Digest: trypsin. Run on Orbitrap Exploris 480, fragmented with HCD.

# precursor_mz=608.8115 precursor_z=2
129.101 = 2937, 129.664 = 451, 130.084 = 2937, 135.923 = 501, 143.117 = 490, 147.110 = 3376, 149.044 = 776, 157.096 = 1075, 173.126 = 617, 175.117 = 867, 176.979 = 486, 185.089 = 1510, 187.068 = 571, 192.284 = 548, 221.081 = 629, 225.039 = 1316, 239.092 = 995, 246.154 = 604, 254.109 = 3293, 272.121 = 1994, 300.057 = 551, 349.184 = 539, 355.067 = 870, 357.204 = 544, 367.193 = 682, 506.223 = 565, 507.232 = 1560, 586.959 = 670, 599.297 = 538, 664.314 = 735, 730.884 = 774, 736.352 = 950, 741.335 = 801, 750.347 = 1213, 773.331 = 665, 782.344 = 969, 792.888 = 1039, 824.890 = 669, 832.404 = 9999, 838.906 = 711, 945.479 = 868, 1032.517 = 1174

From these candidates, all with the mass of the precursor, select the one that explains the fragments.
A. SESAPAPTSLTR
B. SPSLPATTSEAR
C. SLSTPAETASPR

The answer is B.

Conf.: confident
Peaks accounted for: 175.12 -> y1; 246.15 -> y2; 664.31 -> y6; 832.40 -> y8; 945.48 -> y9; 1032.52 -> y10; 185.09 -> b2; 272.12 -> b3; 254.11 -> b3-H2O; 367.19 -> b4-H2O; 157.10 -> a2